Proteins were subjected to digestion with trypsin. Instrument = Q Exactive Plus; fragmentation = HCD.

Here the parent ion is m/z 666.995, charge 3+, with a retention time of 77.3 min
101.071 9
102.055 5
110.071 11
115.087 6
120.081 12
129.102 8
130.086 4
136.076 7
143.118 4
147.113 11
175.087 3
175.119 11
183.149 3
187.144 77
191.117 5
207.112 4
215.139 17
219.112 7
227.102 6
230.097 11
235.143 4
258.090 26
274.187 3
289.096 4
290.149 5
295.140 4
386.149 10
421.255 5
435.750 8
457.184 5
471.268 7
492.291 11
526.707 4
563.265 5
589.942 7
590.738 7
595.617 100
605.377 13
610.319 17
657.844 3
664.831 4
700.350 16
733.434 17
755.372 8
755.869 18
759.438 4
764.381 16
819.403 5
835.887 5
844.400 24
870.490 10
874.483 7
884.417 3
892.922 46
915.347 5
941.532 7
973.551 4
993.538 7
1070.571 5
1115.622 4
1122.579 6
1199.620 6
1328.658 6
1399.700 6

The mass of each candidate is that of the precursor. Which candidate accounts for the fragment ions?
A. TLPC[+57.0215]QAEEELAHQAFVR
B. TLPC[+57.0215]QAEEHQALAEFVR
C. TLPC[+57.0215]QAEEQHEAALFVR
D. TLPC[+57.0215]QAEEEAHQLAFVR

TLPC[+57.0215]QAEEEAHQLAFVR (D). b and y ions matched: 16 for A, 13 for B, 14 for C and 20 for D.

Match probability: 99%
Annotated peaks:
| m/z | ion |
|---|---|
| 175.119 | y1 |
| 274.187 | y2 |
| 421.255 | y3 |
| 492.291 | y4 |
| 605.377 | y5 |
| 733.434 | y6 |
| 870.490 | y7 |
| 435.750 | y7++ |
| 941.532 | y8 |
| 471.268 | y8++ |
| 1070.571 | y9 |
| 1199.620 | y10 |
| 1328.658 | y11 |
| 664.831 | y11++ |
| 1399.700 | y12 |
| 700.350 | y12++ |
| 764.381 | y13++ |
| 844.400 | y14++ |
| 563.265 | y14+++ |
| 892.922 | y15++ |
| 595.617 | y15+++ |
| 215.139 | b2 |
| 755.372 | y13-H2O++ |
| 755.869 | y13-NH3++ |
| 835.887 | y14-NH3++ |
| 884.417 | y15-NH3++ |
| 187.144 | a2 |
| 191.117 | internal AF-CO |
| 219.112 | internal AF |
| 230.097 | internal PC[+57.0215]-CO |
| 258.090 | internal PC[+57.0215] |
| 289.096 | internal C[+57.0215]Q |
| 386.149 | internal PC[+57.0215]Q |
| 457.184 | internal PC[+57.0215]QA |
| 101.071 | imm Q |
| 102.055 | imm E |
| 110.071 | imm H |
| 120.081 | imm F |